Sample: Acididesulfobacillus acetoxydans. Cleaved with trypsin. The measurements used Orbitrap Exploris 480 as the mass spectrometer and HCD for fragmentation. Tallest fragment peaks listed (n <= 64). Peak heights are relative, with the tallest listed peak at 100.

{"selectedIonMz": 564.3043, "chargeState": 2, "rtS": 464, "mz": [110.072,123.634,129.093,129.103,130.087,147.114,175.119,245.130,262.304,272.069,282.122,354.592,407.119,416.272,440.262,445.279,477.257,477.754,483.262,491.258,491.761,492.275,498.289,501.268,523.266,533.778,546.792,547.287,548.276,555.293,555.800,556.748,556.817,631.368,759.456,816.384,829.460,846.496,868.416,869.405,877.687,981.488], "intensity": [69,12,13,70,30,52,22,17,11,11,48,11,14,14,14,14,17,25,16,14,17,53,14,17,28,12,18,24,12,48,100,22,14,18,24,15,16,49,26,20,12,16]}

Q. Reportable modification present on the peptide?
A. No reportable modification.

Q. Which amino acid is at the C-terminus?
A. K, lysine.

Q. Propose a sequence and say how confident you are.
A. SGHSKWANIK [very high]

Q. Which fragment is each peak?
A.
147.11  y1
445.28  y4
631.37  y5
759.46  y6
846.50  y7
492.28  y8++
282.12  b3
868.42  b8
981.49  b9
491.26  b9++
129.10  y1-H2O
130.09  y1-NH3
829.46  y7-NH3
483.26  y8-H2O++
555.29  parent-H2O++
555.80  parent-NH3++
110.07  immonium H
491.76  b9++ iso1

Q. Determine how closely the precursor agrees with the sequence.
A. Calc. m/z 564.3014, error +5.1 ppm.

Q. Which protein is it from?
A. Probable transcriptional regulatory protein DEACI_2344 (DEACI_2344, A0A8S0XXE8), residues 2 to 11.

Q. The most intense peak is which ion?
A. m/z 555.800 is labelled parent-NH3++, which refers to the whole peptide after loss of ammonia.

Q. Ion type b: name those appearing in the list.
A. b3, b8 and b9.